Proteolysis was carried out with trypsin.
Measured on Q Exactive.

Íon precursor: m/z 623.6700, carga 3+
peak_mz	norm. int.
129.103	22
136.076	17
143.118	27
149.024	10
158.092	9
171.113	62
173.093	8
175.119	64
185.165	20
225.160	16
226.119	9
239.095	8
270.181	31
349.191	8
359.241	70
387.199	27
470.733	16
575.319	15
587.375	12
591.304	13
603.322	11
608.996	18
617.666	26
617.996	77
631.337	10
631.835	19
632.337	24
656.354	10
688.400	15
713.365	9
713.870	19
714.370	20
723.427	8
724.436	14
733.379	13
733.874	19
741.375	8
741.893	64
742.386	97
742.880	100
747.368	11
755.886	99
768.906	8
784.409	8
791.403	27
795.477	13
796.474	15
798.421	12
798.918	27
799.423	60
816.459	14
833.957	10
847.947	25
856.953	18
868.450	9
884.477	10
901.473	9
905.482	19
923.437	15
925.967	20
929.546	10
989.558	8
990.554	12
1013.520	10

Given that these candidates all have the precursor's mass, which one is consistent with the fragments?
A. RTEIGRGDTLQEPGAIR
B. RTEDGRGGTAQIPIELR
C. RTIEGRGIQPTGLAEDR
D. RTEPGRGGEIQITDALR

Best fit: D

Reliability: 0.99
Peak labels: y1 at 175.119, y3 at 359.241, y5 at 575.319, y6 at 688.400, y7 at 816.459, y8 at 929.546, y16^2 at 856.953, b3 at 387.199, b6^2 at 349.191, b9^2 at 470.733, b11^2 at 591.304, b14^2 at 755.886, b15^2 at 791.403, b16^2 at 847.947, y1-17 at 158.092, y7-17 at 799.423, y12-17^2 at 656.354, b9-17 at 923.437, b14-17^2 at 747.368, parent-18^3 at 617.666, parent-17^3 at 617.996